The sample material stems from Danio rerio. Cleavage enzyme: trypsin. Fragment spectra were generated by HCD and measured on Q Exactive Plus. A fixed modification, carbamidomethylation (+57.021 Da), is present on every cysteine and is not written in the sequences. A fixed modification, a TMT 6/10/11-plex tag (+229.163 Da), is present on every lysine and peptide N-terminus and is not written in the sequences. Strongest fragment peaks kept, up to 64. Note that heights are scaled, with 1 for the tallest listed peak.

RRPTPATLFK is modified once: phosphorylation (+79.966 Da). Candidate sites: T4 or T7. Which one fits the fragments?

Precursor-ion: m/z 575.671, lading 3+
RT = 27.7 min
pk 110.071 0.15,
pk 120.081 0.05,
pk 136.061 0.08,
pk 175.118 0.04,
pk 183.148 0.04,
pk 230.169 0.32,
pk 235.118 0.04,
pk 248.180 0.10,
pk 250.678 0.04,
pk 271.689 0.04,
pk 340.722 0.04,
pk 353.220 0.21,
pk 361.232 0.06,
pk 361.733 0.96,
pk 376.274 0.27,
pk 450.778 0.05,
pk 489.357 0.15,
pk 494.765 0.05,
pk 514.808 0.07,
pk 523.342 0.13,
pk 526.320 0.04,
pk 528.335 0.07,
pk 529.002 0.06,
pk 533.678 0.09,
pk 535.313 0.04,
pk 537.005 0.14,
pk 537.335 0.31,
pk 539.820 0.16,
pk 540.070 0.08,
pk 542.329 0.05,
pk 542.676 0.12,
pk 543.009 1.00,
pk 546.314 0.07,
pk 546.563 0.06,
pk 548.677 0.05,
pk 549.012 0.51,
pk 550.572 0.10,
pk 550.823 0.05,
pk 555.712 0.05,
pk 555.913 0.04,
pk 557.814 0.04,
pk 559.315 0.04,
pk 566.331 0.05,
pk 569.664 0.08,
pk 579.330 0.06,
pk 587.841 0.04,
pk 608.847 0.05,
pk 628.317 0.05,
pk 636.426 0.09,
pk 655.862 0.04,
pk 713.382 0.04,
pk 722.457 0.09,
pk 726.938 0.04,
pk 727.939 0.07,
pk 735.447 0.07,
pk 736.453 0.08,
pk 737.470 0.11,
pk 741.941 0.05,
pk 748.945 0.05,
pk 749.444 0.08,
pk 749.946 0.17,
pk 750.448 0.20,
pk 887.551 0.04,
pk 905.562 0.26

Take b6^2+ at 494.765, y4 at 737.470 and y6 at 905.562: this evidence fits T4 and not T7. The modification is on T4: RRPT(+79.97)PATLFK.

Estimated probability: 0.99
Fragment annotation: 120.081 immonium F | 230.169 intact tag | 271.689 b2^2+ | 361.733 b4-98^2+ | 376.274 y1 | 494.765 b6^2+ | 523.342 y2 | 543.009 prec-98^3+ | 569.664 prec-18^3+ | 636.426 y3 | 722.457 b4-98 | 737.470 y4 | 887.551 y6-18 | 905.562 y6